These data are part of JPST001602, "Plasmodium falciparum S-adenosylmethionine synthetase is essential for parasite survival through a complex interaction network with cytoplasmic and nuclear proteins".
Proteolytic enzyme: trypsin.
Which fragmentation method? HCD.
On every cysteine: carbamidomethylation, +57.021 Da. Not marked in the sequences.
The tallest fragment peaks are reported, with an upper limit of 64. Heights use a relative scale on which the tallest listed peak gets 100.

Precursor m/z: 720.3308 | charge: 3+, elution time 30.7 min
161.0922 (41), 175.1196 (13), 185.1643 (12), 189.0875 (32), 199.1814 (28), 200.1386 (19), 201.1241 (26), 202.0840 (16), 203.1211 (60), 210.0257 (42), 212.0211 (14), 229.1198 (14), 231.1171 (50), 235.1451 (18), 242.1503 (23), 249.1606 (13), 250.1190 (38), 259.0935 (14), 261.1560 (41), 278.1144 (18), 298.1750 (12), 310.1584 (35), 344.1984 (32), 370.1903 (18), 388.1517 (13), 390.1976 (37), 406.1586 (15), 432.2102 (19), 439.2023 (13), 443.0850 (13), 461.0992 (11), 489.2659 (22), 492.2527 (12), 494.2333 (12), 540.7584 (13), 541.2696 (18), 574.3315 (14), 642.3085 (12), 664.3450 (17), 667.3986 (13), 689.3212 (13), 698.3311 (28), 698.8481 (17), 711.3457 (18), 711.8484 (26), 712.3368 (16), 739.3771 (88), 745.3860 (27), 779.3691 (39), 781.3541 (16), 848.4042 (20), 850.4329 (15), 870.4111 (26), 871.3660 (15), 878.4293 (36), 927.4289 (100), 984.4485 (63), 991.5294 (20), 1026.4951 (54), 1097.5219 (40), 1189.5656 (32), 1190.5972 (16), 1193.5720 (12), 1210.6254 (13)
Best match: TSNYVEEFYVGMPTHEQK
P(correct): 0.90
Other candidates: none
Elemental formula: C96H139N23O32S; Theoretical neutral mass: 2157.9677 Da; Mass error: +1.3 ppm; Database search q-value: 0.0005; Order taken from the database: T1-S2, N3-F8, H15-K18
What each peak is:
* 541.2696 = y4
* 642.3085 = y5 +T
* 739.3771 = y6 +P
* 370.1903 = y6^2
* 870.4111 = y7 +M
* 927.4289 = y8 +G
* 1026.4951 = y9 +V
* 1189.5656 = y10 +Y
* 189.0875 = b2 +TS
* 161.0922 = a2
* 388.1517 = internal EEF-H2O
* 406.1586 = internal EEF